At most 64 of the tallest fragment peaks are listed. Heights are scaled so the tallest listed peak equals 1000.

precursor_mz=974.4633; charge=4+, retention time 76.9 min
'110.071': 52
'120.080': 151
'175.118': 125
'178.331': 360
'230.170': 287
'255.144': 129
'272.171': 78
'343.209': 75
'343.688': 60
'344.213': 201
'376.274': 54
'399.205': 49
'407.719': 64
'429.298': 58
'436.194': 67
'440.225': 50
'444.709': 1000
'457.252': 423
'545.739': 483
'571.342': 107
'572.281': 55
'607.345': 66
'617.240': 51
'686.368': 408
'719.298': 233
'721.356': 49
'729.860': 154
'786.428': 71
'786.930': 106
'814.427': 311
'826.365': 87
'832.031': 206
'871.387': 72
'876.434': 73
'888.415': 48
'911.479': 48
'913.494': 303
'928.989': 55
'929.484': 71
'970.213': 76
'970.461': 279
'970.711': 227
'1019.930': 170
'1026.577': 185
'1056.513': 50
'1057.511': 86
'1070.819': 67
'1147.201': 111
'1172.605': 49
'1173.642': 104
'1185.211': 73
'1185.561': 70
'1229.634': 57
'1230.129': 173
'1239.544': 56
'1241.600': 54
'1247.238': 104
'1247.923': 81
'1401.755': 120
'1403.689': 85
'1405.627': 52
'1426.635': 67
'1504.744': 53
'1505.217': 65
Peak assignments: 175.118 y1 +R; 272.171 y2 +P; 343.209 y3 +A; 457.252 y4 +N; 572.281 y5 +D; 888.415 y7 +C(cam)R; 444.709 y7^2; 545.739 y9^2 +SD; 436.194 y11^3 +TD; 719.298 y12^2 +M; 1019.930 y17^2; 832.031 y21^3; 344.213 b1 +(tmt)-N; 571.342 b3 +LN; 686.368 b4 +D; 814.427 b5 +Q; 913.494 b6 +V; 1026.577 b7 +L; 1173.642 b8 +F; 1401.755 b10 +ID; 928.989 b14^2; 1229.634 b19^2; 255.144 y2-17; 440.225 y4-17; 871.387 y7-17; 1426.635 y24-17^2; 429.298 a2; 786.428 a5; 970.213 prec-17^4; 120.080 F immonium; 230.170 tag ion; 929.484 b14^2 13C; 970.461 prec-17^4 13C; 970.711 prec-17^4 13C2
Best hit: (tmt)-NLNDQVLFIDQGNRPLFEDMTDSDC(cam)RDNAPR (firm)
Molecular formula: C160[13C]4H257N48[15N]O57S2
Calculated monoisotopic mass: 3893.8264 Da
Explained intensity: 72%
Bonds covered: 18 of 30
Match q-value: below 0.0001
Organism: Homo sapiens
Order not fixed by the main ion series: L2-N3, I9-D10, Q11-R14, P15-D19, T21-D22, S23-D24, C25-R26

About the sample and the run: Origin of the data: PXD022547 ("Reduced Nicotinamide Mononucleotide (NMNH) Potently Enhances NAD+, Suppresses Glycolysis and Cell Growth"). The origin of the sample is Homo sapiens. Sample details: material: cultured cells. The proteins underwent trypsin digestion. Which instrument and fragmentation? Orbitrap Fusion Lumos and HCD.